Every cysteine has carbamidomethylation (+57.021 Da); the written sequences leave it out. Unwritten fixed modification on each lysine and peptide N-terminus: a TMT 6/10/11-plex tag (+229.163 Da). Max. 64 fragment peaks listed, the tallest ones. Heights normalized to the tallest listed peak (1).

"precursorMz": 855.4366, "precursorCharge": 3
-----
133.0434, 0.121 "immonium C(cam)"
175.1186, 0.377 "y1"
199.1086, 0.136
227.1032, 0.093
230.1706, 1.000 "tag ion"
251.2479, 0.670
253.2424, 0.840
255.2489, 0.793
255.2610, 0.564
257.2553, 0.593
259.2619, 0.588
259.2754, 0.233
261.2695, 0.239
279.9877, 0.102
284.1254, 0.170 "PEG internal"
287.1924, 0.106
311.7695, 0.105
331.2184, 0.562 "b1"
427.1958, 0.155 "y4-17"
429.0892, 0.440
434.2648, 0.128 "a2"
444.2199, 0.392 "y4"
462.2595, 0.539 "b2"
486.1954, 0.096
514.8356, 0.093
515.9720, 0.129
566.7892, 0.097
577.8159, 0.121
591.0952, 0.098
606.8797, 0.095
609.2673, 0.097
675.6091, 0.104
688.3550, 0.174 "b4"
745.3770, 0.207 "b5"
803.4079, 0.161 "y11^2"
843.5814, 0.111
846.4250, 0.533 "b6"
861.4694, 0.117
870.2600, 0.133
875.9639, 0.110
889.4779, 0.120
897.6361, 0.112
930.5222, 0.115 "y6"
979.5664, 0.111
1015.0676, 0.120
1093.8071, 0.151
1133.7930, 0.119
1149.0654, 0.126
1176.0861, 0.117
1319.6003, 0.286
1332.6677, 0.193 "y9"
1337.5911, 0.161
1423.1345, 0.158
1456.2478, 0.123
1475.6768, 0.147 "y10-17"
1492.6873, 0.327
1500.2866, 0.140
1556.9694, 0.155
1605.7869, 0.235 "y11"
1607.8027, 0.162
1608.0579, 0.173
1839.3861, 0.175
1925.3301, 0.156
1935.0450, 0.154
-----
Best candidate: TMPEGTIICCLEEKPGDR (confidence 99%)
Mods: only the fixed ones
Molecular formula: C102[13C]8H184N26[15N]2O35S3
Monoisotopic mass: 2563.2850 Da
Intensity explained: 34%
Source protein: Large ribosomal subunit protein uL2 (A0A3Q2GL56)
Location: 106-123
Organism: Cyprinodon variegatus
Residues the ladder does not order: P3-E4, I8-C9, C10-E12, E13-K14, P15-D17

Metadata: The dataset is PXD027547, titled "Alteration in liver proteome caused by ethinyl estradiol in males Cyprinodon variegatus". Source organism: Cyprinodon variegatus. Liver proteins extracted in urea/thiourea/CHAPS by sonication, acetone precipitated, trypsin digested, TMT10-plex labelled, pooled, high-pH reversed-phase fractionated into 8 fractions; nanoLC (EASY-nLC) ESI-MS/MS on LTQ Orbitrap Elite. Sample details: run type: fraction series; material: liver; sex: male; TMT mix: 5 ethinyl estradiol 100 ng/L pools and 5 solvent control (DMSO) pools; time: 7 days exposure. Protein cleavage by trypsin. The mass spectrometer used for acquisition was LTQ Orbitrap Elite.